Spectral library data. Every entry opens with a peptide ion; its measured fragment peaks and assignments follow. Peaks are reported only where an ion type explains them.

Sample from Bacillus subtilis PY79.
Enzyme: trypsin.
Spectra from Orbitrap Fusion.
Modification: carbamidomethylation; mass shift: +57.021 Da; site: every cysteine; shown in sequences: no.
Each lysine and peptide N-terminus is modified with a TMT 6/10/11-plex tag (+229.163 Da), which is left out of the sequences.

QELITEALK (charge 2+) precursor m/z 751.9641
m_z=230.171 y=1000 ann=intact tag
m_z=1502.921 y=697 ann=precursor
m_z=487.273 y=532 ann=b(2)
m_z=376.277 y=512 ann=y(1)
m_z=600.357 y=459 ann=b(3)
m_z=713.442 y=241 ann=b(4)
m_z=790.489 y=240 ann=y(5)
m_z=943.531 y=222 ann=b(6)
m_z=358.230 y=214 ann=b(1)
m_z=1014.569 y=193 ann=b(7)
m_z=814.490 y=192 ann=b(5)
m_z=560.398 y=172 ann=y(3)
m_z=489.361 y=151 ann=y(2)
m_z=459.278 y=146 ann=a(2)
m_z=330.235 y=140 ann=a(1)
m_z=572.362 y=129 ann=a(3)
m_z=903.574 y=127 ann=y(6)
m_z=1145.696 y=97 ann=y(8)
m_z=925.521 y=93 ann=b(6)-H2O
m_z=1127.656 y=91 ann=b(8)
m_z=689.442 y=83 ann=y(4)
m_z=1016.657 y=73 ann=y(7)
m_z=685.447 y=54 ann=a(4)
m_z=915.540 y=51 ann=a(6)
m_z=796.478 y=38 ann=b(5)-H2O
Est. probability: 99%